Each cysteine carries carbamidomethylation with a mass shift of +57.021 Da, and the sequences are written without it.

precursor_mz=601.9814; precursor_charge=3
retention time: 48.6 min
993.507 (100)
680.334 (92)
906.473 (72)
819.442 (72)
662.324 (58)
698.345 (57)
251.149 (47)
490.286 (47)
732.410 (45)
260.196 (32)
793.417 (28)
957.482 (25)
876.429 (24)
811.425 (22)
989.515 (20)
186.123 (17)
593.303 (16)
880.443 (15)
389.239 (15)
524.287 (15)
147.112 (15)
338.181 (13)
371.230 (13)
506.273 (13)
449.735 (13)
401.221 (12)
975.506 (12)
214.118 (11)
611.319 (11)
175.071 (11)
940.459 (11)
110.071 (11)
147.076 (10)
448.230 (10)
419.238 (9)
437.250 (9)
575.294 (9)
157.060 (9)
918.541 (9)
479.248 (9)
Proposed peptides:
1. LHSVSSSLSSSELTELK [99%]
Mods: none | Molecular formula: C76H130N20O30 | Calculated monoisotopic mass: 1802.9262 Da | Mass error: -2.1 ppm | Backbone bonds with an ion: 14 of 16 | From protein: FAS-associated death domain protein (FADD, Q13158) | Organism: Homo sapiens | Measured neutral mass: 1802.922 Da
Interpreted peaks: 110.071 is H immonium; 147.076 is int(SS-CO); 147.112 is y1; 157.060 is int(SS-H2O); 175.071 is int(SS); 251.149 is b2; 260.196 is y2; 338.181 is b3; 371.230 is y3-H2O; 389.239 is y3; 401.221 is y7-H2O 2+; 419.238 is b4-H2O; 437.250 is b4; 449.735 is b9 2+; 490.286 is y4; 506.273 is b5-H2O; 524.287 is b5; 593.303 is b6-H2O; 611.319 is b6; 680.334 is b7-H2O; 698.345 is b7; 732.410 is y6; 793.417 is b8-H2O; 811.425 is b8; 819.442 is y7; 880.443 is b9-H2O; 906.473 is y8; 975.506 is y9-H2O; 993.507 is y9

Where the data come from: The sample was obtained from Homo sapiens. Precursors were fragmented using HCD.